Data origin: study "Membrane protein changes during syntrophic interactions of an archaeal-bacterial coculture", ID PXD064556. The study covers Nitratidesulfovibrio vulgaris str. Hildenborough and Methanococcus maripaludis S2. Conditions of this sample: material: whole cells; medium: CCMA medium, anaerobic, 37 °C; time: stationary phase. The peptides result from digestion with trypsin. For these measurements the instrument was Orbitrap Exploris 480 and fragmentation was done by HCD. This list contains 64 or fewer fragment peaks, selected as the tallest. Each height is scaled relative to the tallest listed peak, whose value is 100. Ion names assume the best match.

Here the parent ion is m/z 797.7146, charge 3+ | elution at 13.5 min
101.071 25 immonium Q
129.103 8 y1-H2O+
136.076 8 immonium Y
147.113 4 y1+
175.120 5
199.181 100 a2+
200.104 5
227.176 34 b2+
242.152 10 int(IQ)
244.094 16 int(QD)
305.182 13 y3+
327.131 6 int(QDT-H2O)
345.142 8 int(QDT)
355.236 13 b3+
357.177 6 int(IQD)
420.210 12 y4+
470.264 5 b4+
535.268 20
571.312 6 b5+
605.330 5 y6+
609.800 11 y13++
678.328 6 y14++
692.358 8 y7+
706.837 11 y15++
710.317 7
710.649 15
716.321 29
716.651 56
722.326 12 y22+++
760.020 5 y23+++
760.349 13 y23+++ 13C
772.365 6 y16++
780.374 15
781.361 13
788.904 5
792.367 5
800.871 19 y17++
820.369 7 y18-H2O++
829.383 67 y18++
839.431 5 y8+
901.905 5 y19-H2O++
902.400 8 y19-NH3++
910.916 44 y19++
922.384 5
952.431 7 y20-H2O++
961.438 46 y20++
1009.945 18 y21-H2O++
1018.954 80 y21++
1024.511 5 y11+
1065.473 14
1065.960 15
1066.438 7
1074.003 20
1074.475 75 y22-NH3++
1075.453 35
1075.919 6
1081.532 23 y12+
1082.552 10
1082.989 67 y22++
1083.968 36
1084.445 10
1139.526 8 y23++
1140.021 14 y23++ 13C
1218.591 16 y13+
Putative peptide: IIQDTYGGMGHHGGGAFSGKDASK
Reliability: firm
Explained intensity: 72%
Backbone bonds with an ion: 19 of 23
Measured neutral mass: 2390.122 Da